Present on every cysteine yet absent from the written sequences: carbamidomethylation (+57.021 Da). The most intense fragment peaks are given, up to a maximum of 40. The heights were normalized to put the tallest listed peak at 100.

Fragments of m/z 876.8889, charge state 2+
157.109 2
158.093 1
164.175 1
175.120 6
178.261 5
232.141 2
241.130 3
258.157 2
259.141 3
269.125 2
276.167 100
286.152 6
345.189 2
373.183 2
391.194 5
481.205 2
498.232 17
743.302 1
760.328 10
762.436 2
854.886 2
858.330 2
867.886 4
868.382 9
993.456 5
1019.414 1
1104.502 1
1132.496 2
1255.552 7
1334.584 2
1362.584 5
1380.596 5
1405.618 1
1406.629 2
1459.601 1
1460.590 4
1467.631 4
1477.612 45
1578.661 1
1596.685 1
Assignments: y1-H2O = 157.11, y1-NH3 = 158.09, y1 = 175.12, a2 = 258.16, y2-NH3 = 259.14, b2-NH3 = 269.13, y2 = 276.17, b2 = 286.15, y3-H2O = 373.18, y3 = 391.19, b4-NH3 = 481.21, b4 = 498.23, b6-NH3 = 743.30, b6 = 760.33, b7-NH3 = 858.33, p-H2O++ = 867.89, p-NH3++ = 868.38, y9 = 993.46, b9 = 1019.41, a10 = 1104.50, b10 = 1132.50, y11 = 1255.55, a12 = 1334.58, b12 = 1362.58, b13-H2O = 1459.60, b13-NH3 = 1460.59, y13 = 1467.63, b13 = 1477.61, b14 = 1578.66, y14 = 1596.69
Proposed sequence: REPDFDDGSLTEN[Deamidated]TR, very high
Modified residues: deamidation on N13 | Elemental formula: C71H109N21O31 | Intensity explained: 91% | Backbone bonds with an ion: 9 of 14 | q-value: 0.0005 | From protein: Phosphoenolpyruvate carboxykinase (ATP) (pckA, Q2KE66) | Position in protein: 308-322 | Organism: Rhizobium etli | Neutral mass: 1751.763 Da | Order taken from the database: P3-D4, F5-D6, D7-S9, T11-E12

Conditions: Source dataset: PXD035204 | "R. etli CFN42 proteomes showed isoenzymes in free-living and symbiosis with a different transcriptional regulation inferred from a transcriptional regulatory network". Source organism: Rhizobium etli CFN 42. Sample details: strain: CFN42; material: free-living cells; setting: free-living culture; time: 6 h growth; medium: minimal medium with ammonium chloride and succinate. The peptides result from digestion with trypsin. Recorded with HCD fragmentation (instrument: LTQ).